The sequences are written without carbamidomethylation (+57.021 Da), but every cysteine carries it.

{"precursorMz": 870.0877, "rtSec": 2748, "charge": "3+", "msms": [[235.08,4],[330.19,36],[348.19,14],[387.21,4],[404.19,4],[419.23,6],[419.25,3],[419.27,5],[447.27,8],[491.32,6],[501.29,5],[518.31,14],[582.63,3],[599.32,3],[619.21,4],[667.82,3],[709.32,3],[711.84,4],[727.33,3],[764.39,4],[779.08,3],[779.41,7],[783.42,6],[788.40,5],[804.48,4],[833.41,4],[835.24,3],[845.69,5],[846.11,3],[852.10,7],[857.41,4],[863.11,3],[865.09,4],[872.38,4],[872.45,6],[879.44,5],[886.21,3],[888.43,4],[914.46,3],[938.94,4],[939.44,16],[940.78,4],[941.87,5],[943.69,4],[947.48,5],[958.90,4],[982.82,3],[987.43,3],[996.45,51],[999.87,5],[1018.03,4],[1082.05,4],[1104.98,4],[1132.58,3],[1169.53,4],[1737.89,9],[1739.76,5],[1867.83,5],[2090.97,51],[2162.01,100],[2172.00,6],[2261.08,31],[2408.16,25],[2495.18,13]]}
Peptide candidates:
  LSFVAVDYEQEMETSKTSSSIEK (fairly high, 90%)
Modified residues: none | Calculated mass: 2607.2262 Da | Precursor error: +5.8 ppm | Explained intensity: 60% | Residues whose order the peaks leave open: E9-K23
Assignments: 330.19 = b3-H2O, 348.19 = b3, 419.27 = a4, 447.27 = b4, 518.31 = b5, 857.41 = y15(2+), 938.94 = y16(2+), 996.45 = y17(2+), 2090.97 = y18, 2162.01 = y19, 2261.08 = y20, 2408.16 = y21, 2495.18 = y22

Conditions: Organism: Arabidopsis thaliana. Sample details: material: seedlings; time: 10 days; extract: anti-GFP immunoprecipitation. Proteolysis was carried out with trypsin. Fragment spectra were generated by CID and measured on timsTOF Pro.